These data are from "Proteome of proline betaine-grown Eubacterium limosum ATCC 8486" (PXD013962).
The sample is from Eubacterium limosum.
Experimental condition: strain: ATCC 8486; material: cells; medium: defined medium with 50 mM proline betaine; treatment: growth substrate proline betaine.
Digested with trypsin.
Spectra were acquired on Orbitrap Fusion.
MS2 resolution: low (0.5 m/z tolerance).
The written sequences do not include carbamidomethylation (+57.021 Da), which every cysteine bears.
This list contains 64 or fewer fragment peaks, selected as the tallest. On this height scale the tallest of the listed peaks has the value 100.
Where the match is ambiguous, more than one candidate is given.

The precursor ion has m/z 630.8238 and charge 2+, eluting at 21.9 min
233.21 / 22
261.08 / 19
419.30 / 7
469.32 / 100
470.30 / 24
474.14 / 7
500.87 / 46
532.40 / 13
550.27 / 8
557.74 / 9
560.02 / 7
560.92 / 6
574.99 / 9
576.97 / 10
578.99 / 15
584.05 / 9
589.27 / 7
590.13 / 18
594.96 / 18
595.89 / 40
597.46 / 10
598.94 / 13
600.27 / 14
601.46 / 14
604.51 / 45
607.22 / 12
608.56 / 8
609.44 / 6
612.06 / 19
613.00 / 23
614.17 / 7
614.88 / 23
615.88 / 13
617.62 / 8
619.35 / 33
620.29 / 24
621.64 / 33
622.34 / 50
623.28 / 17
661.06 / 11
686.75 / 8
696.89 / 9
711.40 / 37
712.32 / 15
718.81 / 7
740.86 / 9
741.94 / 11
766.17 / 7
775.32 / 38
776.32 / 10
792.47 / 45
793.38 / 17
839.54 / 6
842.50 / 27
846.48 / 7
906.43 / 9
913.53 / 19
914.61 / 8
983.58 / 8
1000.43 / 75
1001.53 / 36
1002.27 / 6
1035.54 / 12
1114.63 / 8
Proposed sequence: FISAMNQPPQK
Confidence: 0.99
Elemental formula: C56H89N15O16S
Theoretical neutral mass: 1259.6332 Da
Error: -0.2 ppm
Backbone bonds with an ion: 7 of 10
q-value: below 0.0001
Residues whose order the peaks leave open: F1-I2, P8-Q10
Labelled peaks:
233.21 / 22 <a2>
261.08 / 19 <b2>
419.30 / 7 <b4>
469.32 / 100 <y4>
470.30 / 24 <y4+i>
474.14 / 7 <n/a>
500.87 / 46 <y9(2+)>
532.40 / 13 <b5-H2O>
550.27 / 8 <b5>
557.74 / 9 <n/a>
560.02 / 7 <n/a>
560.92 / 6 <n/a>
574.99 / 9 <n/a>
576.97 / 10 <n/a>
578.99 / 15 <n/a>
584.05 / 9 <n/a>
589.27 / 7 <n/a>
590.13 / 18 <n/a>
594.96 / 18 <n/a>
595.89 / 40 <n/a>
597.46 / 10 <y5>
598.94 / 13 <n/a>
600.27 / 14 <n/a>
601.46 / 14 <n/a>
604.51 / 45 <n/a>
607.22 / 12 <n/a>
608.56 / 8 <n/a>
609.44 / 6 <n/a>
612.06 / 19 <n/a>
613.00 / 23 <n/a>
614.17 / 7 <n/a>
614.88 / 23 <n/a>
615.88 / 13 <n/a>
617.62 / 8 <n/a>
619.35 / 33 <n/a>
620.29 / 24 <n/a>
621.64 / 33 <precursor-H2O(2+)>
622.34 / 50 <n/a>
623.28 / 17 <n/a>
661.06 / 11 <n/a>
686.75 / 8 <n/a>
696.89 / 9 <n/a>
711.40 / 37 <y6>
712.32 / 15 <y6+i>
718.81 / 7 <n/a>
740.86 / 9 <n/a>
741.94 / 11 <n/a>
766.17 / 7 <n/a>
775.32 / 38 <n/a>
776.32 / 10 <n/a>
792.47 / 45 <b7>
793.38 / 17 <b7+i>
839.54 / 6 <n/a>
842.50 / 27 <y7>
846.48 / 7 <n/a>
906.43 / 9 <n/a>
913.53 / 19 <y8>
914.61 / 8 <y8+i>
983.58 / 8 <y9-NH3>
1000.43 / 75 <y9>
1001.53 / 36 <y9+i>
1002.27 / 6 <n/a>
1035.54 / 12 <n/a>
1114.63 / 8 <b10>